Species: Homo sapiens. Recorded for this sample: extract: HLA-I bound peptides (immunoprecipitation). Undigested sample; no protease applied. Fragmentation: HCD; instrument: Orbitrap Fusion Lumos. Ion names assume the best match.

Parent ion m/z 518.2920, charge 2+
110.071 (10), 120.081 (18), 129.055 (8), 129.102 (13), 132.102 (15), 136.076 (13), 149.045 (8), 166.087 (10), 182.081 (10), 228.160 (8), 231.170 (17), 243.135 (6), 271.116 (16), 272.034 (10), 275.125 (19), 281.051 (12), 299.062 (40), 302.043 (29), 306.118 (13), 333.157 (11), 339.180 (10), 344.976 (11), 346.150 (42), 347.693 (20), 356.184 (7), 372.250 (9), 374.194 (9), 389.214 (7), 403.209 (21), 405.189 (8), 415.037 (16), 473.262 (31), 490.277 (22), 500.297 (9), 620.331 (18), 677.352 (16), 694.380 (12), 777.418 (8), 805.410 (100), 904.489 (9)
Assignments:
132.10,y1
231.17,y2
275.13,b2
374.19,b3
473.26,b4
620.33,b5
677.35,b6
339.18,b6²⁺
805.41,b7
403.21,b7²⁺
356.18,b3-H2O
777.42,a7
333.16,internal-FGQ
110.07,immonium H
120.08,immonium F
Interpretation: HHVVFGQVI (confident)
Modifications: none
Elemental formula: C49H74N14O11
Theoretical neutral mass: 1034.5661 Da
Mass error: +3.2 ppm
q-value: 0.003
Protein: Peptidyl-prolyl cis-trans isomerase G (PPIG, Q13427)
Location: 137-145
Neutral mass: 1034.569 Da
Order not shown by the fragments: none